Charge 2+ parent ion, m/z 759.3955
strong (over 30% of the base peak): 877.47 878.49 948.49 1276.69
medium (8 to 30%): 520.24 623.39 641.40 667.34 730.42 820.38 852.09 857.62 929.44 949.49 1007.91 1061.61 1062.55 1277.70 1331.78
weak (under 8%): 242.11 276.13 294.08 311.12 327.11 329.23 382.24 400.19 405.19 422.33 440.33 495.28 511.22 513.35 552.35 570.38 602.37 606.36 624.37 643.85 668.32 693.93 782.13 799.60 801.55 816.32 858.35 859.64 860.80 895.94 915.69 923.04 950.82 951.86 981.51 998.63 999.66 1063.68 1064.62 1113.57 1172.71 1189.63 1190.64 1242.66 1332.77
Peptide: LQSQLAPLFDEKE
Probability: 0.99
Alternative assignments: n/a
Elemental formula: C68H108N16O23
Calculated monoisotopic mass: 1516.7773 Da
Precursor mass error: -0.6 ppm
Explained intensity: 65%
Source protein: Glucose-6-phosphate 1-dehydrogenase (zwf1, O00091)
Neutral mass: 1516.776 Da
Fragment assignments: 242.11 is b2, 276.13 is y2, 311.12 is b3-H2O, 329.23 is b3, 405.19 is y3, 440.33 is b4-NH3, 520.24 is y4, 552.35 is b5-H2O, 570.38 is b5, 623.39 is b6-H2O, 641.40 is b6, 667.34 is y5, 668.32 is y5 M+1, 877.47 is y7, 878.49 is y7 M+1, 948.49 is y8, 949.49 is y8 M+1, 981.51 is b9-NH3, 998.63 is b9, 999.66 is b9 M+1, 1061.61 is y9, 1113.57 is b10, 1172.71 is y10-NH3, 1189.63 is y10, 1190.64 is y10 M+1, 1242.66 is b11, 1276.69 is y11, 1277.70 is y11 M+1

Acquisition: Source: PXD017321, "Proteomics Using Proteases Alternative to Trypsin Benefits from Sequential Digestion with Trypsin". Taxon: Schizosaccharomyces pombe OY26. Which instrument and fragmentation? LTQ Orbitrap Elite and CID. Expect fragment mass errors of up to 0.5 m/z.